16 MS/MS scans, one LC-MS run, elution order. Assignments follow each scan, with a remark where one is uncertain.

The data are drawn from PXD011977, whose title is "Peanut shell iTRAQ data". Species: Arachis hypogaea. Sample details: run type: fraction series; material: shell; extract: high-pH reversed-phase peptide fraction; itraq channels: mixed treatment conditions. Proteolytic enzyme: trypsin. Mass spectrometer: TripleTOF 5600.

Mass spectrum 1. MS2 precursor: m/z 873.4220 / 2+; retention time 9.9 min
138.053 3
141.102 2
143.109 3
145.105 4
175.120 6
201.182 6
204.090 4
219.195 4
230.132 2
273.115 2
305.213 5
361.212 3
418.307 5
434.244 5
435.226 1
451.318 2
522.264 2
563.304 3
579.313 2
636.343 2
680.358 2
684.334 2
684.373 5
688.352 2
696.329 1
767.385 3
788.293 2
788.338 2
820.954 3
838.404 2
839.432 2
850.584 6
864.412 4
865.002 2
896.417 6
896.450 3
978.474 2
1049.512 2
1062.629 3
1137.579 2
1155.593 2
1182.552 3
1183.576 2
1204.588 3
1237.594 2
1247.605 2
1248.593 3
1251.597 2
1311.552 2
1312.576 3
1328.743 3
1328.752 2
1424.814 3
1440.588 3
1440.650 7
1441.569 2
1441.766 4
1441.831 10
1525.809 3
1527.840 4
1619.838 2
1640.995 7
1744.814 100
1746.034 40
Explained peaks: 175.120 = y(1), 696.329 = y(6), 767.385 = y(7), 838.404 = y(8), 1182.552 = y(11), 563.304 = b(2), 978.474 = b(6), 1049.512 = b(7), 273.115 = y(2)-NH3, 1204.588 = b(9)-NH3, 864.412 = precursor-NH3 2+, 305.213 = intact tag
Top hit: (+304.21)-EESQEAAATSFDR via the M+1 peak (low)

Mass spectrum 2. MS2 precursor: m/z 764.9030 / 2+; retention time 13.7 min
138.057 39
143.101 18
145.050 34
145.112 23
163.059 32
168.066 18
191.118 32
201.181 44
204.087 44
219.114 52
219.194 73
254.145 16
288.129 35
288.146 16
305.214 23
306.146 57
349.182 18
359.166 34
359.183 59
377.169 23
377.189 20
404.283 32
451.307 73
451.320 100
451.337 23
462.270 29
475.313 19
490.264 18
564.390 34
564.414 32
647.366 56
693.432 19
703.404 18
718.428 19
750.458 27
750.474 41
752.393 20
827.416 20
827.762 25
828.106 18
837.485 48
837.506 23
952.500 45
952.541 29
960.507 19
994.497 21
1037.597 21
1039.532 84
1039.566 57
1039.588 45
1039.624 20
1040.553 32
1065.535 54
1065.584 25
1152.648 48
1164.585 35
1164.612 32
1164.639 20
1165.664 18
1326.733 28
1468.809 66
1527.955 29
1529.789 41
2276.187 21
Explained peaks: 451.320 = y(1), 564.414 = y(2), 750.474 = y(4), 837.506 = y(5), 952.541 = y(6), 1039.566 = y(7), 1152.648 = y(8), 219.114 = b(2), 306.146 = b(3), 377.189 = b(4), 490.264 = b(5), 288.129 = b(3)-H2O, 359.166 = b(4)-H2O, 191.118 = a(2), 305.214 = intact tag
Top hit: FASAISDSGEIK(+304.21) (very high)

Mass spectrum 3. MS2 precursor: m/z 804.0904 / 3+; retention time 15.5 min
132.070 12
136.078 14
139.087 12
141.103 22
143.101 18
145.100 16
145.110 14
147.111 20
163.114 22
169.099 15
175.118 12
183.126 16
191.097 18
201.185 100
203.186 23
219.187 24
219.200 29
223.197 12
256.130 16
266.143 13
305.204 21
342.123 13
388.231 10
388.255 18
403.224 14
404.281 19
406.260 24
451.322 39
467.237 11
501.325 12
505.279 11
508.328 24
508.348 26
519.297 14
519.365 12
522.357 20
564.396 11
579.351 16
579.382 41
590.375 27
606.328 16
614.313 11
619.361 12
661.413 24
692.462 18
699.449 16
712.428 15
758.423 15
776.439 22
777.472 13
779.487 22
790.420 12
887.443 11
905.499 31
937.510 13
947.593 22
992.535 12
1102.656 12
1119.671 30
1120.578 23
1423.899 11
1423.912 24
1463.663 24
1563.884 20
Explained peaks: 451.322 = y(1), 508.348 = y(2), 579.382 = y(3), 692.462 = y(4), 779.487 = y(5), 947.593 = y(7), 406.260 = b(1), 590.375 = b(3), 661.413 = b(4), 776.439 = b(5), 905.499 = b(6), 992.535 = b(7), 1120.578 = b(8), 1463.663 = b(12), 501.325 = b(2)-H2O, 758.423 = b(5)-H2O, 256.130 = internal-PAS
Top hit: (+304.21)-TLAADESQGN(+0.98)GNPASLAGK(+304.21) (low) or (+304.21)-TLAADESQGNGNPASLAGK(+304.21) via the M+1 peak (very low) or (+304.21)-TLAADESQGNGN(+0.98)PASLAGK(+304.21) (very low)

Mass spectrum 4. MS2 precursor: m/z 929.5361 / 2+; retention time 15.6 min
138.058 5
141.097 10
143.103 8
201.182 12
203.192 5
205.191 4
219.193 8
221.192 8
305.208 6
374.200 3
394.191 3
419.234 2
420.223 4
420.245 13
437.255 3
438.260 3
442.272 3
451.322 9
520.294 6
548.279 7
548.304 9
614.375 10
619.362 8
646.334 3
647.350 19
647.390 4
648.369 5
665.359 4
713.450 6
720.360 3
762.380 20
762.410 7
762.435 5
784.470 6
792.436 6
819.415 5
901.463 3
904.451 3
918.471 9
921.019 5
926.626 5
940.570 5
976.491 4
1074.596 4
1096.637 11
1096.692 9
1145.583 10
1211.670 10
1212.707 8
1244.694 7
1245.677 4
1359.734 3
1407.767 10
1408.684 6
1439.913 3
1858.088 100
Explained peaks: 451.322 = y(1), 614.375 = y(2), 713.450 = y(3), 940.570 = y(6), 1211.670 = y(9), 420.245 = b(1), 548.304 = b(2), 762.380 = b(4), 819.415 = b(5), 918.471 = b(6), 1244.694 = b(10), 1407.767 = b(11), 901.463 = b(6)-NH3, 520.294 = a(2), 619.362 = a(3), 921.019 = precursor-NH3 2+
Top hit: (+304.21)-DQVN(+0.98)GVGVAVYK(+304.21) (very high)

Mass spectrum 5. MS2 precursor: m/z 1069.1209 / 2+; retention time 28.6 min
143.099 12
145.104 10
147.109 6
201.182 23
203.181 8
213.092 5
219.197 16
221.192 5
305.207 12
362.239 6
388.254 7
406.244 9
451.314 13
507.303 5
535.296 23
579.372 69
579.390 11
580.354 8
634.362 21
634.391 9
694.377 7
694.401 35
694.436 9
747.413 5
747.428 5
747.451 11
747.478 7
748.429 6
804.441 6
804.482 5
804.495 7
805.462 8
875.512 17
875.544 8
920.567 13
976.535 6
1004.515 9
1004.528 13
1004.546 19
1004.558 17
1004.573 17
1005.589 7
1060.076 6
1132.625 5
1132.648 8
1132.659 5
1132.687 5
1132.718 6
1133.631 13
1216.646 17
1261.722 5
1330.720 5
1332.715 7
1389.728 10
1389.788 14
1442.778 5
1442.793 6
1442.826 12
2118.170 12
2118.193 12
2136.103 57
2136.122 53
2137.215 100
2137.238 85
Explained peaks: 451.314 = y(1), 579.372 = y(3), 694.401 = y(4), 920.567 = y(6), 1132.648 = y(8), 1332.715 = y(10), 1389.728 = y(11), 535.296 = b(2), 634.362 = b(3), 747.451 = b(4), 804.482 = b(5), 875.512 = b(6), 1004.558 = b(7), 1216.646 = b(9), 1442.793 = b(11), 507.303 = a(2), 1060.076 = precursor-NH3 2+
Top hit: (+304.21)-TEVLGAEPDLLN(+0.98)GAK(+304.21) via the M+1 peak (high)

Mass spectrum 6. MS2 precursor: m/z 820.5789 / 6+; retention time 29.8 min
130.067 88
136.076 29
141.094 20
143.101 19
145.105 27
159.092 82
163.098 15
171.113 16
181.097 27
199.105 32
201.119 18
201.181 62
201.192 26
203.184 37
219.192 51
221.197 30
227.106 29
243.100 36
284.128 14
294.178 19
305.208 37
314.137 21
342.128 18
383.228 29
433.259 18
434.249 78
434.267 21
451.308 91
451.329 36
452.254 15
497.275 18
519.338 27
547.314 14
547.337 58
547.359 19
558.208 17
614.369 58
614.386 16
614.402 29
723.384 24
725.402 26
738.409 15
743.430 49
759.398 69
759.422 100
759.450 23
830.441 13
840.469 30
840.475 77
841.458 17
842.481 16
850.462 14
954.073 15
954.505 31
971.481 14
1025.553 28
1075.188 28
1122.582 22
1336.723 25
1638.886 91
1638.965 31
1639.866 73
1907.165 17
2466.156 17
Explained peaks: 614.386 = y(2), 743.430 = y(3), 840.475 = y(4), 954.505 = y(5), 1025.553 = y(6), 1336.723 = y(9), 434.249 = b(1), 547.337 = b(2), 759.422 = b(4), 971.481 = b(6), 1907.165 = b(9), 954.073 = b(9) 2+, 850.462 = b(14) 3+, 1075.188 = b(20) 3+, 725.402 = y(3)-H2O, 2466.156 = y(19)-H2O, 519.338 = a(2), 342.128 = internal-PED, 383.228 = internal-APTI, 136.076 = immonium Y, 159.092 = immonium W
Top hit: (+304.21)-EIPDPDAK(+304.21)K(+304.21)PEDWDDEEDGEWTAPTIANPEYK(+304.21) via the M+1 peak (high)

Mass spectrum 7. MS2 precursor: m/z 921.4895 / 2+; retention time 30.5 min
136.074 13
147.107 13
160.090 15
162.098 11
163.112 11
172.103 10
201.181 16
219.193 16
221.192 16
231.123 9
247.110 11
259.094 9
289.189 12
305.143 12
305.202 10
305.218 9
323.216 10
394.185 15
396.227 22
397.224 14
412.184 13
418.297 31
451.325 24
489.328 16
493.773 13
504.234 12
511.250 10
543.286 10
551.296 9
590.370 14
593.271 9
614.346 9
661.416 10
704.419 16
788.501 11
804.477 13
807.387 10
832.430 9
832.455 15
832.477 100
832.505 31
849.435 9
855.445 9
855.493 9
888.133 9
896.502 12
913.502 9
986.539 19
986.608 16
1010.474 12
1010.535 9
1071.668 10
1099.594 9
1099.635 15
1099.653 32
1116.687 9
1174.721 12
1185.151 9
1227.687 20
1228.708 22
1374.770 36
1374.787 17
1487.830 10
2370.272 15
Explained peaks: 305.143 = y(3), 1010.474 = y(9), 418.297 = b(1), 489.328 = b(2), 590.370 = b(3), 704.419 = b(4), 832.477 = b(5), 986.539 = b(7), 1099.635 = b(8), 1227.687 = b(9), 1374.770 = b(10), 804.477 = a(5), 412.184 = internal-FYT, 543.286 = internal-PGLQF, 136.074 = immonium Y
Top hit: (+304.21)-IATNQPGLQFYTAN (very high)

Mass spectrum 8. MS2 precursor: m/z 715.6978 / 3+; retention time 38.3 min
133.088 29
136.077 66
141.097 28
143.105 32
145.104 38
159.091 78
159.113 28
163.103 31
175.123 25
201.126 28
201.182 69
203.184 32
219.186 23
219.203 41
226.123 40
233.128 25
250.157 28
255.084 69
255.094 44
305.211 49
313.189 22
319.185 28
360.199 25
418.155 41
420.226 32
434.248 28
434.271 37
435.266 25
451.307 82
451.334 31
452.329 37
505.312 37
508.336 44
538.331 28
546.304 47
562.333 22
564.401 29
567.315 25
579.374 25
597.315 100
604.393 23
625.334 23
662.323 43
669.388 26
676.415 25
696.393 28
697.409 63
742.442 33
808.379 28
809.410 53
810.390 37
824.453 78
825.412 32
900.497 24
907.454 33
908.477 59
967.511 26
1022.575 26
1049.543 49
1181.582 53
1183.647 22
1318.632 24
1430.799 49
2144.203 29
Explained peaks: 360.199 = y(3), 546.304 = y(5), 808.379 = y(7), 907.454 = y(8), 1318.632 = y(11), 434.248 = b(1), 597.315 = b(2), 696.393 = b(3), 824.453 = b(4), 1049.543 = b(6), 136.077 = immonium Y, 159.091 = immonium W, 305.211 = intact tag
Top hit: (+304.21)-EYVQPQWVFDSVNAR via the M+3 peak (very high)

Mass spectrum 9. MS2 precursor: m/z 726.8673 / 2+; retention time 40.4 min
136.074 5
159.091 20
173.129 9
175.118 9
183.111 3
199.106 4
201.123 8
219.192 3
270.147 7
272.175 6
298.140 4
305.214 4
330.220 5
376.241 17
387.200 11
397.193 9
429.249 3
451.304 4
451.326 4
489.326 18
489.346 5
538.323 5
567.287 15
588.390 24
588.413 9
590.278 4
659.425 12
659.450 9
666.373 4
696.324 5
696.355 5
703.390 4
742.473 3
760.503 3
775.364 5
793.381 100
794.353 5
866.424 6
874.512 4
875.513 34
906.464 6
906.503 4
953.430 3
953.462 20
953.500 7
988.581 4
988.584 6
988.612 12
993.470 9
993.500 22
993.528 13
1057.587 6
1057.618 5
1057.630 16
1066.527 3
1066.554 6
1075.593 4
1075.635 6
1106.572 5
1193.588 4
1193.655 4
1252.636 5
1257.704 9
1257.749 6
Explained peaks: 175.118 = y(1), 590.278 = y(5), 866.424 = y(7), 953.462 = y(8), 1066.554 = y(9), 1252.636 = y(10), 201.123 = b(2), 387.200 = b(3), 183.111 = b(2)-H2O, 173.129 = a(2), 136.074 = immonium Y, 159.091 = immonium W
Top hit: SIWISYLTQADR (moderate)

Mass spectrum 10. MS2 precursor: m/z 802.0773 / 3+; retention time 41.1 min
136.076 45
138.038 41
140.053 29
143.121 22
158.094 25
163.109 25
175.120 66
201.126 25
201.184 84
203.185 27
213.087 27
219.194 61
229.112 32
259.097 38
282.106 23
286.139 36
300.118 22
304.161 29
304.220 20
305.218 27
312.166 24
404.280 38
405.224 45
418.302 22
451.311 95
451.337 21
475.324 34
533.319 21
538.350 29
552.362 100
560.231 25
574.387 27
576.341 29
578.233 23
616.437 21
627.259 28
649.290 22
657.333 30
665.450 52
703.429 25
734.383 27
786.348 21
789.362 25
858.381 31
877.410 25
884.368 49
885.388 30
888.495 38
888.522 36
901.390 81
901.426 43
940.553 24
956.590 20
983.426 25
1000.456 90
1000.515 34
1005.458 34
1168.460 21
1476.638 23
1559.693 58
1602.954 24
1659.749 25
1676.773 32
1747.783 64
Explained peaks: 175.120 = y(1), 405.224 = y(3), 649.290 = y(5), 877.410 = y(7), 1005.458 = y(8), 404.280 = b(1), 475.324 = b(2), 574.387 = b(3), 703.429 = b(4), 888.522 = b(6), 158.094 = y(1)-NH3
Top hit: (+304.21)-VAVEGQPDSIVQDIEN(+0.98)MVR (very high)

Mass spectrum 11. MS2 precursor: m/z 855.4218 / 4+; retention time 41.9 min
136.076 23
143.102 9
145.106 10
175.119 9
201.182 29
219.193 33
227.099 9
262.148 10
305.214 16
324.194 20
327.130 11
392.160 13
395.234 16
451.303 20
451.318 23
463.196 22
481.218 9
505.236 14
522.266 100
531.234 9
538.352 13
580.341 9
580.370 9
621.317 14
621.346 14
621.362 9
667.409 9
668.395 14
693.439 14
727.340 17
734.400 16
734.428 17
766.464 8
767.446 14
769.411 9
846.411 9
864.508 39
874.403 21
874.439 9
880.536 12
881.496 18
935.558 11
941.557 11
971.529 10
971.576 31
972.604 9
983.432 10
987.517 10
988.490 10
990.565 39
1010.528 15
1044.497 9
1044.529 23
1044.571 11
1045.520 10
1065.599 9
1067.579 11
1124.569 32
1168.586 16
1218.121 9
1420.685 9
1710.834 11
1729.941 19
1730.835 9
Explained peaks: 451.318 = y(1), 767.446 = y(4), 864.508 = y(5), 935.558 = y(6), 874.439 = b(5), 987.517 = b(6), 1044.529 = b(7), 1420.685 = b(10), 1730.835 = y(13)-NH3, 136.076 = immonium Y, 305.214 = intact tag
Top hit: (+304.21)-GSYDFLGVNYYSTYYAENAAPTTNK(+304.21) via the M+1 peak (moderate) or (+304.21)-GSYDFLGVNYYSTYYAEN(+0.98)AAPTTNK(+304.21) (very low) or (+304.21)-GSYDFLGVN(+0.98)YYSTYYAENAAPTTNK(+304.21) (very low)

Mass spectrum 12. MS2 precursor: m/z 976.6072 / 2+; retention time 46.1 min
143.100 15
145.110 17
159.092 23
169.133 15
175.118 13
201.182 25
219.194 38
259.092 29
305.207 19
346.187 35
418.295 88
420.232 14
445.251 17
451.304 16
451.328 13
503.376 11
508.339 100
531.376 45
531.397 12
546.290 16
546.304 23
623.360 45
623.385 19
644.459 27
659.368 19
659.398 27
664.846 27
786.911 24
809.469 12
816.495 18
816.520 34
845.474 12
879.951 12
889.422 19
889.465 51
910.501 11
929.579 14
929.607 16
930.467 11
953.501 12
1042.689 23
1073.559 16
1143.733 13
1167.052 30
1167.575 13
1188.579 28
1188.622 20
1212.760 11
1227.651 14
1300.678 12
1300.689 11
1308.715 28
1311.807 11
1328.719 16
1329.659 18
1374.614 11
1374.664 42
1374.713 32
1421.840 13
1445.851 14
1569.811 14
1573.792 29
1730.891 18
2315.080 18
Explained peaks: 508.339 = y(2), 623.360 = y(3), 809.469 = y(5), 910.501 = y(6), 1308.715 = y(10), 1421.840 = y(11), 418.295 = b(1), 531.376 = b(2), 644.459 = b(3), 816.520 = b(5), 929.607 = b(6), 1042.689 = b(7), 1143.733 = b(8), 1212.760 = b(9)-H2O, 1311.807 = b(10)-H2O
Top hit: (+304.21)-LILGDIITSVN(+0.98)GK(+304.21) (high)

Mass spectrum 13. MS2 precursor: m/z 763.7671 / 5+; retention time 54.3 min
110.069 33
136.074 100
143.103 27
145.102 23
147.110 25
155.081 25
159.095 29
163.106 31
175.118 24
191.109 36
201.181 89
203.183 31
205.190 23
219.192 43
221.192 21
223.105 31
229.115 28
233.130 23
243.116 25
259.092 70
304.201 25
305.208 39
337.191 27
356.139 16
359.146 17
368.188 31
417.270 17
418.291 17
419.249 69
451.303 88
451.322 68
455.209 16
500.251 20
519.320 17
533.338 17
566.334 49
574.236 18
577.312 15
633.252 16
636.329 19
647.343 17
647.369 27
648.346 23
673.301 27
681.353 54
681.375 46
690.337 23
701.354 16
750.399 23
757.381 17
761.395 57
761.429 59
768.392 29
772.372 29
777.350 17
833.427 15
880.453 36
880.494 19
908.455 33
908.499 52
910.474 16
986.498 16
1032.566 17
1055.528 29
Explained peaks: 451.303 = y(1), 566.334 = y(2), 681.375 = y(3), 768.392 = y(4), 419.249 = b(1), 647.369 = b(3), 761.395 = b(4), 908.455 = b(5), 1055.528 = b(6), 110.069 = immonium H, 136.074 = immonium Y, 305.208 = intact tag
Top hit: (+304.21)-NIDNFFAENEM(+15.99)LAFSMHVVPGISYSN(+0.98)DK(+304.21) (low) or (+304.21)-NIDNFFAENEMLAFSM(+15.99)HVVPGISYSN(+0.98)DK(+304.21) (low)

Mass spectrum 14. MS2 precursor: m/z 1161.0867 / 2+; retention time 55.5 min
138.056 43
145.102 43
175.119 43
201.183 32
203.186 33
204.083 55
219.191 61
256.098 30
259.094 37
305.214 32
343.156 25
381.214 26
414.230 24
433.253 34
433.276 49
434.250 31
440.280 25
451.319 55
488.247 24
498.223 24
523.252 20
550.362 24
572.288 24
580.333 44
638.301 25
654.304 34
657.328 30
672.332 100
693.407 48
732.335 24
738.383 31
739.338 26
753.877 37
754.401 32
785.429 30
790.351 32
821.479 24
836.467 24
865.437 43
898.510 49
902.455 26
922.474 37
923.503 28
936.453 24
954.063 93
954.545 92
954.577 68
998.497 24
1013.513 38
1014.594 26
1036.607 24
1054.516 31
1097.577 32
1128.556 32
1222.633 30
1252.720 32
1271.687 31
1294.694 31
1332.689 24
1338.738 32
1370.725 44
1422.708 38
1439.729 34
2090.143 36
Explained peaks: 175.119 = y(1), 672.332 = y(6), 785.429 = y(7), 898.510 = y(8), 1013.513 = y(9), 1128.556 = y(10), 433.276 = b(1), 580.333 = b(2), 821.479 = b(4), 1422.708 = b(9), 305.214 = intact tag
Top hit: (+304.21)-QFIQELEDDILPAEAER via the M+1 peak (very high)

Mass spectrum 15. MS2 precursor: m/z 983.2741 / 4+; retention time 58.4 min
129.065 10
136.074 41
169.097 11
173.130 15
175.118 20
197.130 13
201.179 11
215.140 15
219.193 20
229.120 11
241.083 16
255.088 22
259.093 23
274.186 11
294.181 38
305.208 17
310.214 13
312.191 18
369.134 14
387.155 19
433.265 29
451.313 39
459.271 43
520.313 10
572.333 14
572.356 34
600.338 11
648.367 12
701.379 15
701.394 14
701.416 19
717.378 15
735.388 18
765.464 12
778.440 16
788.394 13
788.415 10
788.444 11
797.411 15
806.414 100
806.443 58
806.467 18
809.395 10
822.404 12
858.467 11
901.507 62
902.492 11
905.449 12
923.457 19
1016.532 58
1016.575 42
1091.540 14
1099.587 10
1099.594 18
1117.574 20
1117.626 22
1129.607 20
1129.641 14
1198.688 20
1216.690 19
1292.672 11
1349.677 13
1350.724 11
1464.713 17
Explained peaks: 175.118 = y(1), 274.186 = y(2), 459.271 = y(4), 572.356 = y(5), 701.394 = y(6), 901.507 = y(8), 1016.532 = y(9), 1129.607 = y(10), 1292.672 = y(11), 1464.713 = y(13), 433.265 = b(1), 520.313 = b(2), 648.367 = b(3), 735.388 = b(4), 806.443 = b(5), 1016.575 = b(7), 1117.626 = b(8), 1216.690 = b(9), 717.378 = b(4)-H2O, 788.415 = b(5)-H2O, 1099.594 = b(8)-H2O, 1198.688 = b(9)-H2O, 778.440 = a(5), 169.097 = internal-AP, 197.130 = internal-LT-H2O, 215.140 = internal-LT, 229.120 = internal-VE, 241.083 = internal-EE-H2O, 259.093 = internal-EE, 294.181 = internal-PLT-H2O, 312.191 = internal-PLT, 136.074 = immonium Y
Top hit: (+304.21)-QSQSAPLTVEEQIITIYTGTN(+0.98)GYLDSLEIGQVR via the M+1 peak (low) or (+304.21)-QSQSAPLTVEEQIITIYTGTNGYLDSLEIGQVR via the M+2 peak (very low)

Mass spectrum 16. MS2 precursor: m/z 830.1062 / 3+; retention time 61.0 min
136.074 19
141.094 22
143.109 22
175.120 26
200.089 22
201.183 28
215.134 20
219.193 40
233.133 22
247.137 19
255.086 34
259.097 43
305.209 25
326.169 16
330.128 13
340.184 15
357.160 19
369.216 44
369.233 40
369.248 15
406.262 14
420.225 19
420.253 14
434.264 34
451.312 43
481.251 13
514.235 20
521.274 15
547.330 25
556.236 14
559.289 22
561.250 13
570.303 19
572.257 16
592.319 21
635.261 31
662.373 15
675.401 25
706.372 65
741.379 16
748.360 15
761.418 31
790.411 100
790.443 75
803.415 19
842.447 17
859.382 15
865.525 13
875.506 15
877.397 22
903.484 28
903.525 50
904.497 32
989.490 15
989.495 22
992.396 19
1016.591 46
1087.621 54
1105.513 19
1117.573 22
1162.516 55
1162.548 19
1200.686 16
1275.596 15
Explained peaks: 175.120 = y(1), 369.233 = y(3), 434.264 = b(1), 592.319 = b(3), 706.372 = b(5), 803.415 = b(6), 989.495 = b(7), 1117.573 = b(8), 406.262 = a(1)
Top hit: (+304.21)-ESAGGPWQFVGLLPLFDPPR via the M+1 peak (low)